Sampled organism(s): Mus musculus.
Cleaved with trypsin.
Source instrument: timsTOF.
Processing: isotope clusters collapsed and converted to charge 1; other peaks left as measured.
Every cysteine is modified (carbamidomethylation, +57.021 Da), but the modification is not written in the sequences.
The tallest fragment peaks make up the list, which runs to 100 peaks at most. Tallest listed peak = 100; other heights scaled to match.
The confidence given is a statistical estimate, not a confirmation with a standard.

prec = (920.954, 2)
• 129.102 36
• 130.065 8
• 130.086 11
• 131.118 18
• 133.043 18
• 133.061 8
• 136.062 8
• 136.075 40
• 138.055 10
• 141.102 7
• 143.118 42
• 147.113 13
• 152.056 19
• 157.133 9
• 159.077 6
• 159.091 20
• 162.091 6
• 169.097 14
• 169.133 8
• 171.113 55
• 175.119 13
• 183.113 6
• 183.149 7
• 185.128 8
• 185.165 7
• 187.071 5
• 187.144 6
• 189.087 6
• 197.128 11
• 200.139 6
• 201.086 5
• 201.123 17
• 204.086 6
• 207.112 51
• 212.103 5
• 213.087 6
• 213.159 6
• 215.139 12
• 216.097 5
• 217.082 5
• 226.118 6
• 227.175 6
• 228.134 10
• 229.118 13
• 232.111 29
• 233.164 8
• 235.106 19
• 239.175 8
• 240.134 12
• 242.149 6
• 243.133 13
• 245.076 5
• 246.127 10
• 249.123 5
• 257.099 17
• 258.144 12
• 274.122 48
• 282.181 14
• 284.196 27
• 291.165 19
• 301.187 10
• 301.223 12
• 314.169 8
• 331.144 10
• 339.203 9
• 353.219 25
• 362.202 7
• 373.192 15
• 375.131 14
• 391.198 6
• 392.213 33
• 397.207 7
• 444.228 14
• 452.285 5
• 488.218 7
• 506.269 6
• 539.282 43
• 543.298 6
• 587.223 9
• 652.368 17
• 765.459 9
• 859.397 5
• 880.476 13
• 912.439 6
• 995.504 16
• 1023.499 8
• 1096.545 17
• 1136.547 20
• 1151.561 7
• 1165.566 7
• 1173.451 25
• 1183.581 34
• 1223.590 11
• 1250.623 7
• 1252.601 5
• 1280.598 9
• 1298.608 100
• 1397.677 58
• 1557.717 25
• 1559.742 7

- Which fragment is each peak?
  147.113 [y1 +K] | 291.165 [y3 +GS] | 392.213 [y4 +T] | 539.282 [y5 +F] | 652.368 [y6 +L] | 880.476 [y8 +DL] | 995.504 [y9 +D] | 1096.545 [y10 +T] | 1183.581 [y11 +S] | 1298.608 [y12 +D] | 1397.677 [y13 +V] | 1557.717 [y14 +C] | 171.113 [b2 +AV] | 284.196 [b3 +L] | 444.228 [b4 +C] | 543.298 [b5 +V] | 129.102 [y1-H2O] | 130.086 [y1-NH3] | 1165.566 [y11-H2O] | 1280.598 [y12-H2O] | 143.118 [a2] | 912.439 [p-NH3^2] | 373.192 [int(VLC)] | 375.131 [int(CVD)] | 488.218 [int(LCVD)] | 133.043 [C(cam) immonium]

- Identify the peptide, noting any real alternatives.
  AVLCVDSTDDLLFTGSK (almost certain, 99%)